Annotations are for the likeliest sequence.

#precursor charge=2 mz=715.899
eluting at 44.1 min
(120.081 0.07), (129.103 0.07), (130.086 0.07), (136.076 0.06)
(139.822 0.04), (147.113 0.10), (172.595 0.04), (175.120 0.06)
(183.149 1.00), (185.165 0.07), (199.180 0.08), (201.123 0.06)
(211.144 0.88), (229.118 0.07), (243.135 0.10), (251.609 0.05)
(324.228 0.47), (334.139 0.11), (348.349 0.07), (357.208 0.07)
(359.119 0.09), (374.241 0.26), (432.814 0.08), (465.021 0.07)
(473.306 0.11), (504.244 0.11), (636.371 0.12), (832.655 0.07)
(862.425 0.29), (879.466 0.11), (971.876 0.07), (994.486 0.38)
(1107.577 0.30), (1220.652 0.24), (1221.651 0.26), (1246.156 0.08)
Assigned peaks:
- 147.113: y1
- 374.241: y3
- 473.306: y4
- 636.371: y5
- 879.466: y7
- 994.486: y8
- 1107.577: y9
- 1220.652: y10
- 211.144: b2
- 324.228: b3
- 129.103: y1-H2O
- 130.086: y1-NH3
- 862.425: y7-NH3
- 183.149: a2
- 201.123: internal LD-CO
- 229.118: internal LD
- 359.119: internal DQD
- 136.076: Y immonium
- 1221.651: y10+i
Candidates:
- PLLLDQDYVNLK - 0.99
Calculated monoisotopic mass: 1429.7817 Da
Intensity explained: 80%
Bond coverage: 8 of 11
Protein: Cyclin-L2 (CCNL2, Q96S94)
Residues: 162-173
Taxon: Homo sapiens
Precursor neutral mass: 1429.783 Da

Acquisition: The sample under study is from Homo sapiens. The peptide ions were fragmented by HCD.